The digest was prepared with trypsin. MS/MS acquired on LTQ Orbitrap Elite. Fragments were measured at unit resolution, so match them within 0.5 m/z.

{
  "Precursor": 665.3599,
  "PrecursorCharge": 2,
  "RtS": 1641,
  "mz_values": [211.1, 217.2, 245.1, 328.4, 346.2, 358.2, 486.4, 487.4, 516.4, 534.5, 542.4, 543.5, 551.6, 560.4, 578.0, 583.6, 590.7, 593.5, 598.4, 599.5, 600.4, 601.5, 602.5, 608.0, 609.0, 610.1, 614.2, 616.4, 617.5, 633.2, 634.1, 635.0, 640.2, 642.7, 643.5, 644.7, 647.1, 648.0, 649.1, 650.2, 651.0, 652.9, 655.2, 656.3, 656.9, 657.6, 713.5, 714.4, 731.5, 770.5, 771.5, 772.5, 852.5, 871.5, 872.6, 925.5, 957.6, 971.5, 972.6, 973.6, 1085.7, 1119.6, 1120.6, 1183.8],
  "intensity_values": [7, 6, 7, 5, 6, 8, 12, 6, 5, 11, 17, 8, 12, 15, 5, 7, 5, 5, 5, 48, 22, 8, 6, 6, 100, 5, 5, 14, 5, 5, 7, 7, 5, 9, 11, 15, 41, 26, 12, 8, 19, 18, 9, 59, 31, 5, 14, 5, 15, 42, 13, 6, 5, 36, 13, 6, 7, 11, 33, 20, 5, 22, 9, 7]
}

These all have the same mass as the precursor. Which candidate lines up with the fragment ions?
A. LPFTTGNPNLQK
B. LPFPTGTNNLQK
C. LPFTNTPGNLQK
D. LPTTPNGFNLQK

The peptide is LPFTTGNPNLQK (A).

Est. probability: 0.99
Fragment ions: 358.2 -> b3; 542.4 -> b5-H2O; 551.6 -> y10-H2O++; 560.4 -> b5; 599.5 -> y5; 600.4 -> y5 iso1; 609.0 -> y11++; 617.5 -> b6; 656.3 -> prec-H2O++; 713.5 -> y6; 731.5 -> b7; 770.5 -> y7; 771.5 -> y7 iso1; 871.5 -> y8; 872.6 -> y8 iso1; 925.5 -> b9-NH3; 972.6 -> y9; 973.6 -> y9 iso1; 1119.6 -> y10; 1120.6 -> y10 iso1; 1183.8 -> b11